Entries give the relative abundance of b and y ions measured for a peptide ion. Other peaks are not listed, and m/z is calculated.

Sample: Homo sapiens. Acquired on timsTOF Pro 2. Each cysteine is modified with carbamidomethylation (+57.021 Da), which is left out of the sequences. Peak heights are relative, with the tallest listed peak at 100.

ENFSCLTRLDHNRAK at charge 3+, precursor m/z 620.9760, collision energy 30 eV
(313.180,39) "y5^2"
(391.161,30) "b3"
(478.193,37) "b4"
(488.294,24) "y4"
(505.286,66) "y8^2"
(555.810,20) "y9^2"
(612.352,41) "y10^2"
(618.788,33) "b10^2"
(625.353,33) "y5"
(687.317,43) "b11^2"
(692.367,28) "y11^2"
(735.883,78) "y12^2"
(740.380,24) "y6"
(809.418,100) "y13^2"
(853.464,21) "y7"
(857.908,24) "b14^2"
(866.439,50) "y14^2"
(1236.568,12) "b10"

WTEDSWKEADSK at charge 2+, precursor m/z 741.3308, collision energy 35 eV
(234.145,68) "y2"
(420.209,100) "y4"
(549.251,89) "y5"
(619.236,54) "b5"
(677.346,49) "y6"
(805.315,44) "b6"
(863.426,68) "y7"
(1062.453,36) "b8"
(1065.485,32) "y9"
(1133.490,43) "b9"
(1194.527,19) "y10"
(1248.517,38) "b10"
(1295.575,14) "y11"

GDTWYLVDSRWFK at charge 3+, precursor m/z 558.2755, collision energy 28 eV
(274.103,18) "b3"
(294.181,24) "y2"
(362.200,49) "y5^2"
(460.183,40) "b4"
(469.248,65) "y7^2"
(525.790,38) "y8^2"
(607.322,100) "y9^2"
(623.246,27) "b5"
(636.362,21) "y4"
(700.362,69) "y10^2"
(723.394,22) "y5"
(750.885,59) "y11^2"
(835.398,19) "b7"
(838.421,26) "y6"
(937.489,28) "y7"
(1050.573,18) "y8"
(1213.636,11) "y9"

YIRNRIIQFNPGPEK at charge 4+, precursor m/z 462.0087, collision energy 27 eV
(352.204,28) "b5^2"
(373.208,36) "y3"
(430.230,29) "y4"
(433.256,13) "b3"
(465.288,43) "b7^2"
(527.282,72) "y5"
(529.317,100) "b8^2"
(547.299,5) "b4"
(602.851,65) "b9^2"
(641.325,12) "y6"
(659.873,44) "b10^2"
(736.910,22) "b12^2"
(788.394,27) "y7"
(929.568,32) "b7"

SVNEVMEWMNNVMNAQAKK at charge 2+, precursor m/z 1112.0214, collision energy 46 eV
(346.245,47) "y3"
(430.193,44) "b4"
(529.262,19) "b5"
(659.383,31) "y6"
(660.302,100) "b6"
(789.345,33) "b7"
(790.424,37) "y7"
(975.424,34) "b8"
(1003.535,6) "y9"
(1106.464,18) "b9"
(1117.578,33) "y10"
(1248.619,26) "y11"
(1434.698,33) "y12"
(1563.741,33) "y13"
(1694.781,18) "y14"

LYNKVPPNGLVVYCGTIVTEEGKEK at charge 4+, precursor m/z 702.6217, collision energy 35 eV
(410.706,49) "y7^2"
(461.272,59) "y4"
(519.293,85) "b4"
(590.314,53) "y5"
(598.345,37) "b11^2"
(618.361,42) "b5"
(675.832,51) "y12^2"
(715.414,57) "b6"
(719.357,36) "y6"
(757.364,61) "y13^2"
(806.898,46) "y14^2"
(809.427,100) "b14^2"
(820.405,79) "y7"
(919.473,36) "y8"
(1032.557,12) "y9"
(1109.583,22) "b20^2"
(1190.626,29) "y11"
(1350.657,46) "y12"

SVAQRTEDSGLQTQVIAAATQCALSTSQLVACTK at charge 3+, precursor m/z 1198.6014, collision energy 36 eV
(479.228,69) "y4"
(687.336,100) "b13^2"
(819.439,56) "y7"
(906.471,39) "y8"
(1094.551,80) "y10"
(1194.085,84) "b23^2"
(1250.627,48) "b24^2"
(1558.288,52) "b30^2"
(1593.807,65) "b31^2"

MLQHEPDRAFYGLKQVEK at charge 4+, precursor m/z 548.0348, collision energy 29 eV
(375.224,66) "y3"
(482.777,79) "y8^2"
(503.282,73) "y4"
(510.249,100) "b4"
(539.759,95) "b9^2"
(613.293,54) "b10^2"
(631.377,27) "y5"
(639.292,65) "b5"
(669.880,69) "y11^2"
(723.335,69) "b12^2"
(775.920,53) "y13^2"
(779.877,97) "b13^2"
(801.483,69) "y7"
(840.441,80) "y14^2"
(843.925,95) "b14^2"
(851.372,95) "b7"
(908.971,77) "y15^2"
(1445.663,67) "b12"
(1550.833,18) "y13"

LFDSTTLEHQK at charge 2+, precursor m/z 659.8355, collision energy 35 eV
(261.160,23) "b2"
(275.171,18) "y2"
(376.187,18) "b3"
(412.230,21) "y3"
(463.219,13) "b4"
(541.273,43) "y4"
(564.266,3) "b5"
(654.357,36) "y5"
(665.314,19) "b6"
(755.405,27) "y6"
(856.452,7) "y7"
(907.441,9) "b8"
(943.484,53) "y8"
(1044.500,15) "b9"
(1058.511,100) "y9"
(1172.558,3) "b10"
(1205.580,29) "y10"

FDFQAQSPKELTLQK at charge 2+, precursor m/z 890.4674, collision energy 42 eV
(388.255,100) "y3"
(538.230,73) "b4"
(602.387,58) "y5"
(609.267,65) "b5"
(731.430,50) "y6"
(737.325,44) "b6"
(824.357,68) "b7"
(956.578,35) "y8"
(1043.609,51) "y9"
(1171.668,44) "y10"
(1178.548,50) "b10"
(1242.705,8) "y11"
(1392.679,18) "b12"

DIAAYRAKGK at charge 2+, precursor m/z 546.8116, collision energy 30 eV
(229.118,68) "b2"
(559.367,58) "y5"
(690.357,47) "b6"
(722.431,39) "y6"
(793.468,84) "y7"
(864.505,100) "y8"
(889.489,48) "b8"
(946.510,18) "b9"

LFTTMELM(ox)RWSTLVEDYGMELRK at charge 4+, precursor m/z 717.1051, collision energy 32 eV
(261.160,86) "b2"
(416.298,58) "y3"
(570.771,73) "y9^2"
(620.306,90) "y10^2"
(676.381,100) "y5"
(676.848,42) "y11^2"
(733.403,55) "y6"
(770.887,50) "y13^2"
(863.439,7) "b14^2"
(983.458,23) "b8"
(985.474,40) "b16^2"
(1011.493,57) "y8"
(1095.516,48) "b18^2"
(1136.559,93) "y18^2"
(1140.535,35) "y9"
(1239.604,64) "y10"
(1352.688,55) "y11"

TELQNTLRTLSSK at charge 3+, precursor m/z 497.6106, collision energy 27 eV
(231.098,32) "b2"
(321.177,33) "y3"
(344.182,30) "b3"
(434.261,19) "y4"
(453.274,31) "y8^2"
(510.296,23) "y9^2"
(529.285,30) "b9^2"
(535.309,30) "y5"
(574.325,29) "y10^2"
(629.344,14) "b11^2"
(630.867,100) "y11^2"
(691.410,36) "y6"
(695.388,42) "y12^2"
(804.494,26) "y7"
(905.541,23) "y8"
(1019.584,31) "y9"
(1147.643,16) "y10"